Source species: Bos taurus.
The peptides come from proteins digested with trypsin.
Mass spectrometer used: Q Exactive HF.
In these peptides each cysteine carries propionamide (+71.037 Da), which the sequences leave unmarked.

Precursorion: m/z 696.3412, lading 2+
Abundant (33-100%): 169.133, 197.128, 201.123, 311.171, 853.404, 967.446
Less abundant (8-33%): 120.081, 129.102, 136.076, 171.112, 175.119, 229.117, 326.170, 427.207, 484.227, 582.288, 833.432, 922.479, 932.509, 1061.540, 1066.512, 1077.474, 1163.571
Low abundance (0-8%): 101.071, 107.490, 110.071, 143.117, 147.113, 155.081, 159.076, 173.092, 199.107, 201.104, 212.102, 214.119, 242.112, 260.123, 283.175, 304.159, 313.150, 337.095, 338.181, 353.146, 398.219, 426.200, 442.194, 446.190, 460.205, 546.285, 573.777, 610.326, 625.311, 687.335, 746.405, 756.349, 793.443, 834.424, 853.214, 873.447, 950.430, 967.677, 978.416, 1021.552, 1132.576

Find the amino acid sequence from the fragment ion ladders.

Charge 2+ and m/z 696.3412 put the neutral mass of the precursor at 1390.668 Da.

y series, read from the C-terminus, starting from water plus a proton (19.018):
y1 175.119: +156.101 = R
y2 338.181: +163.062 = Y
y4 625.311: +287.130 = maybe C(+71.04) + L/I, or M + R, or T + W; order not shown
y5 756.349: +131.038 = M
y6 853.404: +97.055 = P
y7 967.446: +114.042 = N
y8 1066.512: +99.066 = V
y9 1163.571: +97.059 = P
Last y -> MH+ (whole peptide): 228.10 = maybe D + L/I, or E + V, or M + P, or N + N; order not shown

Stepping through the b ions from the N-terminus, beginning from a proton (1.007):
b2 229.117: +228.110 = maybe D + L/I, or E + V, or M + P; order not shown
b3 326.170: +97.053 = P

Result: [228.110 Da]PVNPM[287.130 Da]YR, incomplete where a mass is shown.

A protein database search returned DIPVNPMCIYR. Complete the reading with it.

The gap of 228.110 is DI, calculated 228.111.
The gap of 287.130 is C(pam)I, calculated 287.130.
Whole peptide: calculated 1390.674 Da, measured 1390.668.

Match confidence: near certain, 99%
Peak assignments: 175.119 [y1+], 338.181 [y2+], 625.311 [y4+], 756.349 [y5+], 853.404 [y6+], 427.207 [y6++], 967.446 [y7+], 484.227 [y7++], 1066.512 [y8+], 1163.571 [y9+], 582.288 [y9++], 229.117 [b2+], 326.170 [b3+], 573.777 [y9-NH3++], 201.123 [a2+], 687.335 [precursor-H2O++], 169.133 [int(PV-CO)], 197.128 [int(PV)], 212.102 [int(NP)], 214.119 [int(VN)], 311.171 [int(PVN)], 136.076 [imm Y]